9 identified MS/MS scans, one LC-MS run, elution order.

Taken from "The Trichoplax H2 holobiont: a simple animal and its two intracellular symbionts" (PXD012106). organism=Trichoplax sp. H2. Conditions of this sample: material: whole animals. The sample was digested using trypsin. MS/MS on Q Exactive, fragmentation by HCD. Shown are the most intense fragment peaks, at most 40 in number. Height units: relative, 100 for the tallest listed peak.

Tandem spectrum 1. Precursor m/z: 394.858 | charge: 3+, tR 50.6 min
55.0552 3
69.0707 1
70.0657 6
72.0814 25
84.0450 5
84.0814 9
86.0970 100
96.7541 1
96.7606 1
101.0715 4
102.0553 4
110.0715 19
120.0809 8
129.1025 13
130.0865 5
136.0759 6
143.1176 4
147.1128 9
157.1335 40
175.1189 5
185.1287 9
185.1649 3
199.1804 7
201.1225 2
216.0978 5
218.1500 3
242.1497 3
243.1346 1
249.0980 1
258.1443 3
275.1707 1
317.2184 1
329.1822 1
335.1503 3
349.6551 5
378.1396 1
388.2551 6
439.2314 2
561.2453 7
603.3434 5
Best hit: LLEEHPEC[Carbamidomethyl]R
Est. probability: 95%
Other possibilities: none
Annotated peaks: 70.0657 -> P immonium, 84.0450 -> E-18 immonium, 86.0970 -> L/I immonium, 102.0553 -> E immonium, 110.0715 -> H immonium, 175.1189 -> y(1), 199.1804 -> a(2), 243.1346 -> LE internal, 335.1503 -> y(2), 349.6551 -> y(5)^2, 561.2453 -> y(4)

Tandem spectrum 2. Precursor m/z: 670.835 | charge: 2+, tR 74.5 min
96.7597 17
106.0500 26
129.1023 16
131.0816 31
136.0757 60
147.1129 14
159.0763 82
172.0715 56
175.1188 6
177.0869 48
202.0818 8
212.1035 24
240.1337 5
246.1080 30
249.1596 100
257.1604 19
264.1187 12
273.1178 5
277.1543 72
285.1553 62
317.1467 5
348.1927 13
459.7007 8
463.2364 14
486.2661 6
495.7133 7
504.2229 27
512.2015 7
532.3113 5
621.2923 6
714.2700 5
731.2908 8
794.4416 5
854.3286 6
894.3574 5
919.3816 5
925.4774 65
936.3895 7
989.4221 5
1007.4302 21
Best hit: GNIMPQVDHTTK
Est. probability: 90%
Other possibilities: none
Annotated peaks: 129.1023 -> y(1)-18, 147.1129 -> y(1), 172.0715 -> b(2), 257.1604 -> a(3), 285.1553 -> b(3), 463.2364 -> y(8)^2, 486.2661 -> y(4), 925.4774 -> y(8)

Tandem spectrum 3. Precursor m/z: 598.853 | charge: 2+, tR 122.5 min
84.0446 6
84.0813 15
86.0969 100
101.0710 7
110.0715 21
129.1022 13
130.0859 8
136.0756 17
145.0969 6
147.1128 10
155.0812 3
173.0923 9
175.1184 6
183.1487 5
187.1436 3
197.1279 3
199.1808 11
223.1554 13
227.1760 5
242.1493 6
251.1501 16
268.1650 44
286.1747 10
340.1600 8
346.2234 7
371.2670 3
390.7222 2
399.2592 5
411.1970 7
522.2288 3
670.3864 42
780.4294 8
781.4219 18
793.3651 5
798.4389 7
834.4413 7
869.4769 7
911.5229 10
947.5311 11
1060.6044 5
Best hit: ATIIQPNQAIK
Est. probability: 99%
Other possibilities: none
Annotated peaks: 84.0446 -> Q-17 immonium, 84.0813 -> K-17 immonium, 86.0969 -> L/I immonium, 101.0710 -> Q immonium, 129.1022 -> y(1)-18, 130.0859 -> y(1)-17, 145.0969 -> a(2), 147.1128 -> y(1), 155.0812 -> b(2)-18, 173.0923 -> b(2), 199.1808 -> II-28 internal, 227.1760 -> II internal, 242.1493 -> IQ internal, 268.1650 -> b(3)-18, 286.1747 -> b(3), 340.1600 -> QPN internal, 371.2670 -> a(4), 399.2592 -> b(4), 411.1970 -> PNQA internal, 670.3864 -> y(6), 781.4219 -> y(7)-17, 798.4389 -> y(7), 911.5229 -> y(8)

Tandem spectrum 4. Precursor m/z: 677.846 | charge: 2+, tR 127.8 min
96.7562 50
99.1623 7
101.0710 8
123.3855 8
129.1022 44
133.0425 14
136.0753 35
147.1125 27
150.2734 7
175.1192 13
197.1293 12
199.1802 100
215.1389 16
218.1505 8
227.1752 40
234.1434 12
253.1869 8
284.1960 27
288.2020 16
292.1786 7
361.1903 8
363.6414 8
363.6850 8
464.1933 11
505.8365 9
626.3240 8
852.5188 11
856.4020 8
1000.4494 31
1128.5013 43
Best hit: ILGAGSSGSYIDSK
Est. probability: 90%
Other possibilities: none
Annotated peaks: 129.1022 -> y(1)-18, 136.0753 -> Y immonium, 147.1125 -> y(1), 199.1802 -> a(2), 227.1752 -> b(2), 234.1434 -> y(2), 284.1960 -> b(3), 856.4020 -> y(8), 1000.4494 -> y(10), 1128.5013 -> y(12)

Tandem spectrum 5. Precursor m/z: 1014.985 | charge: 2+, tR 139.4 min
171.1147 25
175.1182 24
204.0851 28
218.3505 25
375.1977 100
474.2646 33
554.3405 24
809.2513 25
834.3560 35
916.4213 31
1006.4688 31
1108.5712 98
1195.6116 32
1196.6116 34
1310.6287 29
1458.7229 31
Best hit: TPTNASFDSPESHIAVAER
Est. probability: 90%
Other possibilities: none
Annotated peaks: 171.1147 -> a(2), 175.1182 -> y(1), 375.1977 -> y(3), 474.2646 -> y(4), 834.3560 -> b(8), 1006.4688 -> p-17^2, 1108.5712 -> y(10), 1195.6116 -> y(11), 1196.6116 -> y(11) M+1, 1310.6287 -> y(12)

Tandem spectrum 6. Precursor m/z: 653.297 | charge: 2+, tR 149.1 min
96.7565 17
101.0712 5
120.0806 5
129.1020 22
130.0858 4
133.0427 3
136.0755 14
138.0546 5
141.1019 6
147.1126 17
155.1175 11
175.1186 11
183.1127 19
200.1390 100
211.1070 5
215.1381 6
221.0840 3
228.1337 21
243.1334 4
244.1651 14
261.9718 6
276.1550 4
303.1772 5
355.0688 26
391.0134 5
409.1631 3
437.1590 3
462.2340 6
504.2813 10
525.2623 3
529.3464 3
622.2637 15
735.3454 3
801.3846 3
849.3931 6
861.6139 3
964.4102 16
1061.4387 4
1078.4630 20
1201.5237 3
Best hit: NLNDNLC[Carbamidomethyl]WEK
Est. probability: 99%
Other possibilities: none
Annotated peaks: 129.1020 -> y(1)-18, 130.0858 -> y(1)-17, 133.0427 -> C(cam) immonium, 147.1126 -> y(1), 200.1390 -> a(2), 211.1070 -> b(2)-17, 228.1337 -> b(2), 276.1550 -> y(2), 462.2340 -> y(3), 622.2637 -> y(4), 735.3454 -> y(5), 849.3931 -> y(6), 964.4102 -> y(7), 1061.4387 -> y(8)-17, 1078.4630 -> y(8)

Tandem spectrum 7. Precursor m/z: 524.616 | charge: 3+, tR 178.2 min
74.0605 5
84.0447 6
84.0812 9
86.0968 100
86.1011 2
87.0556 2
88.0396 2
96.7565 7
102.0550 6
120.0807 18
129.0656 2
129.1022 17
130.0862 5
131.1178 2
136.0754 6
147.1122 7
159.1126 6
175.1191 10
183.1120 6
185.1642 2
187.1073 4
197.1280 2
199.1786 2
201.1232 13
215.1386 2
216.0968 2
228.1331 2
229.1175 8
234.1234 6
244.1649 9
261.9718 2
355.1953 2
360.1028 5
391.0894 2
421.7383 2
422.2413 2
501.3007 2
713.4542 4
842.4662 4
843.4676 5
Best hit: IC[Carbamidomethyl]DDELIVIKEPK
Est. probability: 90%
Other possibilities: none
Annotated peaks: 74.0605 -> y(1)^2, 84.0447 -> E-18 immonium, 84.0812 -> K-17 immonium, 86.0968 -> L/I immonium, 88.0396 -> D immonium, 102.0550 -> E immonium, 129.1022 -> y(1)-18, 130.0862 -> y(1)-17, 147.1122 -> y(1), 187.1073 -> y(3)^2, 244.1649 -> y(2), 355.1953 -> y(3)-18, 360.1028 -> DDE internal, 391.0894 -> C[Carbamidomethyl]DD internal, 501.3007 -> y(4), 713.4542 -> y(6)

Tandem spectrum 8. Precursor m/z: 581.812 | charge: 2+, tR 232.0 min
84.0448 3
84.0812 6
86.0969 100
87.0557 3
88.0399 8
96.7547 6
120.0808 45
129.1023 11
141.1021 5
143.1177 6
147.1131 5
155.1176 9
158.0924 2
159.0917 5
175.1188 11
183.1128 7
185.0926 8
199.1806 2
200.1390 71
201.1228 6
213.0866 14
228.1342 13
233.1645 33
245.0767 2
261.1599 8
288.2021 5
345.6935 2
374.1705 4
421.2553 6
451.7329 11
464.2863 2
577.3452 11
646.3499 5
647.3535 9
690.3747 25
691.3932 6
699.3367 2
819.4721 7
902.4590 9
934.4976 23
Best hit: IFPDPEFIGK
Est. probability: 85%
Other possibilities: none
Annotated peaks: 84.0448 -> E-18 immonium, 84.0812 -> K-17 immonium, 86.0969 -> L/I immonium, 88.0399 -> D immonium, 120.0808 -> F immonium, 129.1023 -> y(1)-18, 147.1131 -> y(1), 185.0926 -> PD-28 internal, 213.0866 -> PD internal, 233.1645 -> a(2), 261.1599 -> b(2), 345.6935 -> y(6)^2, 374.1705 -> PEF internal, 451.7329 -> y(8)^2, 464.2863 -> y(4), 690.3747 -> y(6), 699.3367 -> b(6), 902.4590 -> y(8)
Likely interfering peptide: NIDELGVFVR [z=2] - 175.1188 -> y(1), 228.1342 -> b(2), 421.2553 -> y(3), 577.3452 -> y(5), 819.4721 -> y(7), 934.4976 -> y(8)

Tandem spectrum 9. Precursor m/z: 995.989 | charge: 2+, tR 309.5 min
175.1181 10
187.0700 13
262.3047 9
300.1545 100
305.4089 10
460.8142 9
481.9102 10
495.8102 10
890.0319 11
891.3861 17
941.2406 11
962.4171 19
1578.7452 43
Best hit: ADLIPSFTALAGDDQDSVR
Est. probability: 90%
Other possibilities: none
Annotated peaks: 175.1181 -> y(1), 187.0700 -> b(2), 300.1545 -> b(3), 891.3861 -> y(8), 962.4171 -> y(9), 1578.7452 -> y(15)